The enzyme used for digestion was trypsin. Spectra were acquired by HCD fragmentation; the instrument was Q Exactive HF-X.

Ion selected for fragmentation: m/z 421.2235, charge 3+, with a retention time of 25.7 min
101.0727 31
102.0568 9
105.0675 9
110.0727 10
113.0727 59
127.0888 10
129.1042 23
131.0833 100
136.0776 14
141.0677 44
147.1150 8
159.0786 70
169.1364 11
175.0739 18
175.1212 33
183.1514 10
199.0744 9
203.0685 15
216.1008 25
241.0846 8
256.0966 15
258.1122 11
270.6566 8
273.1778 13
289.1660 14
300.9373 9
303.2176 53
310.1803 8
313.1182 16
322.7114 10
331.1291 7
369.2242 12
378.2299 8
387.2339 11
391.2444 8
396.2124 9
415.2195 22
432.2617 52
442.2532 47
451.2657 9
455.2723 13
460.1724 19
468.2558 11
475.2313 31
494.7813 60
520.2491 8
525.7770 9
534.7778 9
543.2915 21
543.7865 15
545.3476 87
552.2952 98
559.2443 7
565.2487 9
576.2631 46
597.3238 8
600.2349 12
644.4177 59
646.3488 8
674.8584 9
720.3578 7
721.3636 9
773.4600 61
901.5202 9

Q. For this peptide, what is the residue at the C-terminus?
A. Arginine (R)

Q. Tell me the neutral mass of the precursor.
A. 1260.649 Da, the result of (m/z minus 1.00728) times 3.

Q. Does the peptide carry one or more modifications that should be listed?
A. Nope.

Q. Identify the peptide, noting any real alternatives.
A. GTDSQEVIEKR - 0.99

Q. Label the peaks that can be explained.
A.
175.12 y1+
303.22 y2+
432.26 y3+
545.35 y4+
273.18 y4++
644.42 y5+
322.71 y5++
773.46 y6+
387.23 y6++
901.52 y7+
451.27 y7++
494.78 y8++
552.30 y9++
159.08 b2+
378.23 y6-H2O++
543.29 y9-H2O++
543.79 y9-NH3++
141.07 b2-H2O+
256.10 b3-H2O+
600.23 b6-H2O+
131.08 a2+
415.22 prec-H2O+++
175.07 int. DS-CO
203.07 int. DS
216.10 int. SQ
258.11 int. QE
313.12 int. DSQ-H2O
331.13 int. DSQ
460.17 int. DSQE
101.07 imm(Q)
102.06 imm(E)